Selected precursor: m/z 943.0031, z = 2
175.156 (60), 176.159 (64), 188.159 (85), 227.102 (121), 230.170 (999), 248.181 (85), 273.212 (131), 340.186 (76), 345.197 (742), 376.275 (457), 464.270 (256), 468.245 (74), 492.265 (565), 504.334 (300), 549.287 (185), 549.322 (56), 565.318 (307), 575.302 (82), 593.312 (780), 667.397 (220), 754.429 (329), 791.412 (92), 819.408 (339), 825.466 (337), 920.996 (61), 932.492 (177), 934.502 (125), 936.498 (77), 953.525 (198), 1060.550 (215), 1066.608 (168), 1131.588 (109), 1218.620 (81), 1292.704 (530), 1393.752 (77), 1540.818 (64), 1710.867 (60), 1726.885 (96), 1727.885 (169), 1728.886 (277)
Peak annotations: [(376.275, "y1+ +K[TMT6plex]"), (504.334, "y2+ +Q"), (667.397, "y3+ +Y"), (754.429, "y4+ +S"), (825.466, "y5+ +A"), (953.525, "y6+ +Q"), (1066.608, "y7+ +L"), (1292.704, "y9+ +PE"), (1393.752, "y10+ +T"), (1540.818, "y11+ +F"), (345.197, "b1+ +[TMT6plex]-D"), (492.265, "b2+ +F"), (593.312, "b3+ +T"), (819.408, "b5+ +PE"), (932.492, "b6+ +L"), (1060.550, "b7+ +Q"), (1131.588, "b8+ +A"), (1218.620, "b9+ +S"), (936.498, "y6-NH3+"), (575.302, "b3-H2O+"), (464.270, "a2+"), (565.318, "a3+"), (791.412, "a5+"), (934.502, "p-NH3++"), (227.102, "internal PE"), (340.186, "internal PEL"), (468.245, "internal PELQ"), (230.170, "cleaved tag")]
Match: [TMT6plex]-DFTPELQASYQK[TMT6plex] (very high)
Mods: a TMT 6/10/11-plex tag on the N-terminus and a TMT 6/10/11-plex tag on K12
Precursor error: -6.3 ppm
Share of listed intensity explained: 86%
Cleavages seen: 10 of 11
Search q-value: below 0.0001
From protein: Hemoglobin subunit beta (HBB, P02062)
Position in protein: 121-132
Protein's organism: Equus caballus
Measured neutral mass: 1883.992 Da
Order taken from the database: P4-E5

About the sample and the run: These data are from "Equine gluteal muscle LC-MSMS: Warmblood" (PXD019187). Taxon: Equus caballus. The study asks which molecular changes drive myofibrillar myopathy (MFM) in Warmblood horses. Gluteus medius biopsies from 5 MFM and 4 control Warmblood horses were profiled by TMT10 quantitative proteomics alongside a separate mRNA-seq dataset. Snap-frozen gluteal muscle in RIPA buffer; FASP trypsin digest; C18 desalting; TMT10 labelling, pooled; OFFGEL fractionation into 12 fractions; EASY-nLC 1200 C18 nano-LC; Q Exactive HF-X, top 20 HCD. The sample: strain: Warmblood; material: gluteus medius muscle; mixed groups: myofibrillar myopathy and control horses in one TMT10 set; extract: RIPA buffer protein extract, tryptic peptides. Digestion enzyme: trypsin.